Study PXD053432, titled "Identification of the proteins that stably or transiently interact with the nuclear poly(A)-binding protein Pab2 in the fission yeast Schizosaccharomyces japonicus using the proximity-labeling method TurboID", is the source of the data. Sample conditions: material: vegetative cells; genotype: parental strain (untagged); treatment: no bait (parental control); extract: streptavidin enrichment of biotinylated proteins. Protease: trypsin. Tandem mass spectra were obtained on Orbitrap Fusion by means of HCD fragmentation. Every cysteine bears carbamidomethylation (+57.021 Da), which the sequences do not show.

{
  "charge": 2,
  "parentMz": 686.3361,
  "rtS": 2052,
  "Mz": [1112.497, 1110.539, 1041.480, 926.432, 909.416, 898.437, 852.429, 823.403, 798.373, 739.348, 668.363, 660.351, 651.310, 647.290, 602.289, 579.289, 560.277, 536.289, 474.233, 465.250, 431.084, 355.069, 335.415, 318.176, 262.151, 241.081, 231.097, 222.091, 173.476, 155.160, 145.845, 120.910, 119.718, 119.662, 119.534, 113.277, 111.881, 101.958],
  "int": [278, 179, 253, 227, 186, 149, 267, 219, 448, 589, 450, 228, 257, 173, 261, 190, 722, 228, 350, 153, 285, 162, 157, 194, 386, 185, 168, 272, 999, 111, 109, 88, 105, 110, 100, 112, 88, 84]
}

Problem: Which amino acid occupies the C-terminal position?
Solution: Arginine (R).

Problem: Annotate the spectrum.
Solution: 262.151: y2 +SR, 474.233: y4 +PD, 602.289: y5 +Q, 739.348: y6 +H, 852.429: y7 +I, 579.289: y10 2+ +ASF, 898.437: b8

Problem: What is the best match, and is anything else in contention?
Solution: DVASFIHQPDSR
P(correct): 99%
Looks chimeric with: EEADQFDAFGNK [z=2] - 318.176: y3, 651.310: y6, 798.373: y7, 926.432: y8, 1112.497: y10